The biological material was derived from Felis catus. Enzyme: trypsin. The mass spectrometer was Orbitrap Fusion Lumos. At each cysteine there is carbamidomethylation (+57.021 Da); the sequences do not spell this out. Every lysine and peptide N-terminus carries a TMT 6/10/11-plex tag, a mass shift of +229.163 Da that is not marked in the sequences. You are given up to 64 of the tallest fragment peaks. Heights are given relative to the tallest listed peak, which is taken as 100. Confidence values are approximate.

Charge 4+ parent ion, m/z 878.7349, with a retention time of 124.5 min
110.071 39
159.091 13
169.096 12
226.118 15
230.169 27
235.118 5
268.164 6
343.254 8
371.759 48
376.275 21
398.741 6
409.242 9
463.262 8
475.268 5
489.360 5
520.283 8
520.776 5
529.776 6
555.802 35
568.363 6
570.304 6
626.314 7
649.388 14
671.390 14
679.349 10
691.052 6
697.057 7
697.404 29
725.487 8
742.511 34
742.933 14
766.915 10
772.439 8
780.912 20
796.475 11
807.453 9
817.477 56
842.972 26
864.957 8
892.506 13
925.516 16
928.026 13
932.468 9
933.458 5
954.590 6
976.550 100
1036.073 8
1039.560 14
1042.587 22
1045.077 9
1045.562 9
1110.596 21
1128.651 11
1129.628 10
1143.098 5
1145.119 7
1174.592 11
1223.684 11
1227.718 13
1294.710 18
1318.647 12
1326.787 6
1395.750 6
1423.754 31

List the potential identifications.
IGPAEVENALAEHPAVAESAVVSSPDPIRK 98%

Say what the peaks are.
immonium H at 110.071 | internal PA at 169.096 | internal GPA at 226.118 | tag ion at 230.169 | internal HP at 235.118 | internal PAV at 268.164 | b1 at 343.254 | y4^2 at 371.759 | y1 at 376.275 | b4 at 568.363 | y18^3 at 697.057 | b5 at 697.404 | y4-NH3 at 725.487 | y4 at 742.511 | y12^2 at 742.933 | b13^2 at 780.912 | b6 at 796.475 | y13^2 at 807.453 | y14^2 at 842.972 | b15^2 at 864.957 | y15^2 at 892.506 | b7 at 925.516 | y16^2 at 928.026 | y6 at 954.590 | y17^2 at 976.550 | y18-H2O^2 at 1036.073 | b8 at 1039.560 | y18^2 at 1045.077 | b9 at 1110.596 | y8 at 1128.651 | b21^2 at 1143.098 | y20^2 at 1145.119 | b10 at 1223.684 | y9 at 1227.718 | b11 at 1294.710 | y10 at 1326.787 | b12 at 1423.754

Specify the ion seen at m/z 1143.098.
You are looking at b21^2 at m/z 1143.098, which corresponds to the first 21 residues (IGPAEVENALAEHPAVAESAV), charge 2+.

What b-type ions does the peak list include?
b1, b4, b5, b6, b7, b8, b9, b10, b11, b12, b13, b15 and b21.